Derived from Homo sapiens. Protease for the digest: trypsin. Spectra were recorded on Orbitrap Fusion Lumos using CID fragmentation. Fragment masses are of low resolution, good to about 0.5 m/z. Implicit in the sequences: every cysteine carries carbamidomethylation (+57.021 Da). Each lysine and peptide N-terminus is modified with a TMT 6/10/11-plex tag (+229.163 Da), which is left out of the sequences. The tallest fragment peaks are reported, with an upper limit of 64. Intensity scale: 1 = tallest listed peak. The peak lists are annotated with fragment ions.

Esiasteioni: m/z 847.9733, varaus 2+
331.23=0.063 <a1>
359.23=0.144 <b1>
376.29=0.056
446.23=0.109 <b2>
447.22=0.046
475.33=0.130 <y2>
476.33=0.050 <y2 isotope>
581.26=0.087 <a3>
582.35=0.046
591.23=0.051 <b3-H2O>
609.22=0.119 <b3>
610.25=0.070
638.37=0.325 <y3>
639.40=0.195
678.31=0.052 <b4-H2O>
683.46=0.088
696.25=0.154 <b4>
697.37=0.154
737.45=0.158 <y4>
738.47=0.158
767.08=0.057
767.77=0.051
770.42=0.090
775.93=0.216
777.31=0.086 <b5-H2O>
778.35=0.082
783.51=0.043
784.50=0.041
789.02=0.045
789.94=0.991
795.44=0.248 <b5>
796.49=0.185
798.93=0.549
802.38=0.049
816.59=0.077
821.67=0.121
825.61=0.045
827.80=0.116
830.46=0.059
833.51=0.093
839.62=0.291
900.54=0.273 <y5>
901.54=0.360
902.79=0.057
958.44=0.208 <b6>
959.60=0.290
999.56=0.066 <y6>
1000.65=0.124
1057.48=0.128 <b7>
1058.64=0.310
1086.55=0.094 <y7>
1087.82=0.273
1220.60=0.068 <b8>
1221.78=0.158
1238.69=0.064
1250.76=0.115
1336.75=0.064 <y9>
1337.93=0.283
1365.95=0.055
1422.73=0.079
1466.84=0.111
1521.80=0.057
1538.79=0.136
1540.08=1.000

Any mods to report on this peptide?
The answer is no.

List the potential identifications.
ESYSVYVYKV - very strong